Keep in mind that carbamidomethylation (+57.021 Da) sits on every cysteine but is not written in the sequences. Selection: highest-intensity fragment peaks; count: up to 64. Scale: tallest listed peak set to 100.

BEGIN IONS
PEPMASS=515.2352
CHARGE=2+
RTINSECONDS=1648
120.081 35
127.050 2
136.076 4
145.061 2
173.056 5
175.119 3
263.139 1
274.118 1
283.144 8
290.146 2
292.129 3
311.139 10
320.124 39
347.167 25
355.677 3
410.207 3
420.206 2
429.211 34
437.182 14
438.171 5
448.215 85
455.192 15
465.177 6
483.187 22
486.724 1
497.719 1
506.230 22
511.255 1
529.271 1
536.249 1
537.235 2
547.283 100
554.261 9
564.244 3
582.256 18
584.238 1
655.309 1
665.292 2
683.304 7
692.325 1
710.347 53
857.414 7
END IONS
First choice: GDFYVTGDR - confident
Molecular formula: C45H64N12O16
Theoretical neutral mass: 1028.4563 Da
Error: -0.5 ppm
Bonds covered: 8 of 8
Residues whose order the peaks leave open: none
Fragment assignments: 175.119 -> y1, 290.146 -> y2, 347.167 -> y3, 448.215 -> y4, 547.283 -> y5, 710.347 -> y6, 355.677 -> y6(2+), 857.414 -> y7, 429.211 -> y7(2+), 486.724 -> y8(2+), 173.056 -> b2, 320.124 -> b3, 483.187 -> b4, 582.256 -> b5, 683.304 -> b6, 529.271 -> y5-H2O, 420.206 -> y7-H2O(2+), 465.177 -> b4-H2O, 564.244 -> b5-H2O, 665.292 -> b6-H2O, 145.061 -> a2, 292.129 -> a3, 455.192 -> a4, 554.261 -> a5, 655.309 -> a6, 506.230 -> p-H2O(2+), 263.139 -> internal YV, 283.144 -> internal FY-CO, 311.139 -> internal FY, 410.207 -> internal FYV, 511.255 -> internal FYVT, 120.081 -> F immonium, 136.076 -> Y immonium

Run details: Sample conditions: run type: standard. How were the ions fragmented? By HCD. These are synthetic peptides, not a digest.